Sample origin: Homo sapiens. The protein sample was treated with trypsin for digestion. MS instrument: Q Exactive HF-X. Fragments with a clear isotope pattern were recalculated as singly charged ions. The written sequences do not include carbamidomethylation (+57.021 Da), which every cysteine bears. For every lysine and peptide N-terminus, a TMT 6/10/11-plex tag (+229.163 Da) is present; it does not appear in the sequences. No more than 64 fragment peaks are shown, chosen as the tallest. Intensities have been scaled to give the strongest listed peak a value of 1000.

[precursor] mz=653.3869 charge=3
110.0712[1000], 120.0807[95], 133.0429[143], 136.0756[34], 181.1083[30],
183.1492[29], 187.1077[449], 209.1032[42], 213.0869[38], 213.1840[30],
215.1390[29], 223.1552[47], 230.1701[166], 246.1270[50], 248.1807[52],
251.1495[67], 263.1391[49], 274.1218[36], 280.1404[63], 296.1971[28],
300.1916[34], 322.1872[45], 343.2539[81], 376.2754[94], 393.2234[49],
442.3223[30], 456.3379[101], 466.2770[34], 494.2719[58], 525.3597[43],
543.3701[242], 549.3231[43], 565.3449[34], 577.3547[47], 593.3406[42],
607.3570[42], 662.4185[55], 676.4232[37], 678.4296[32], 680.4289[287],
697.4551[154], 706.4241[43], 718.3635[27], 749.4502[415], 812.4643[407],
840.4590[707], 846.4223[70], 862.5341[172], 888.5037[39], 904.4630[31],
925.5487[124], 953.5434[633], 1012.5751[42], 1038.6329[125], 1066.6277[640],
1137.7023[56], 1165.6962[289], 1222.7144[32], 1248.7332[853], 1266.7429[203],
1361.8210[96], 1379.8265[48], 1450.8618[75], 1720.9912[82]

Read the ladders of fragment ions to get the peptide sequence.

Charge 3+ and m/z 653.3869 put the neutral mass of the precursor at 1957.139 Da.

Take a proton (1.007) as the start and read the b series from the N-terminus:
b1 343.2539: +342.2466 = L/I with the terminal +229.16
b2 456.3379: +113.0840 = L/I
b3 543.3701: +87.0322 = S
b4 680.4289: +137.0588 = H
b5 840.4590: +160.0301 = C(+57.02)
b6 953.5434: +113.0844 = L/I
b7 1066.6277: +113.0843 = L/I
b8 1165.6962: +99.0685 = V
b9 1266.7429: +101.0467 = T
b10 1379.8265: +113.0836 = L/I
b11 1450.8618: +71.0353 = A
Step from the final b ion to the whole peptide (MH+ - H2O): 489.27 = a gap, not read here

Reading, N- to C-terminus: LLSHCLLVTLA[gap 489.27] (unresolved stretches are given as masses). Mass does not tell L from I, so L stands for either.

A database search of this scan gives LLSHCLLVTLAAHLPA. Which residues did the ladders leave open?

489.27 Da is AHLPA, whose residues add up to 489.270.
Total: 1957.139 Da calculated, 1957.139 Da from the precursor.

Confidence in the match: 0.99
Marked peaks: 187.1077 [y2] | 300.1916 [y3] | 343.2539 [b1] | 456.3379 [b2] | 543.3701 [b3] | 680.4289 [b4] | 840.4590 [b5] | 953.5434 [b6] | 1066.6277 [b7] | 1165.6962 [b8] | 1266.7429 [b9] | 1379.8265 [b10] | 1450.8618 [b11] | 525.3597 [b3-H2O] | 662.4185 [b4-H2O] | 1248.7332 [b9-H2O] | 1361.8210 [b10-H2O] | 812.4643 [a5] | 925.5487 [a6] | 1038.6329 [a7] | 1137.7023 [a8] | 181.1083 [int. AH-CO] | 209.1032 [int. AH] | 215.1390 [int. TL] | 223.1552 [int. HL-CO] | 246.1270 [int. CL-CO] | 251.1495 [int. HL] | 274.1218 [int. CL] | 280.1404 [int. AAH] | 322.1872 [int. AHL] | 393.2234 [int. LAAH] | 110.0712 [imm. H] | 133.0429 [imm. C(cam)] | 230.1701 [tag ion]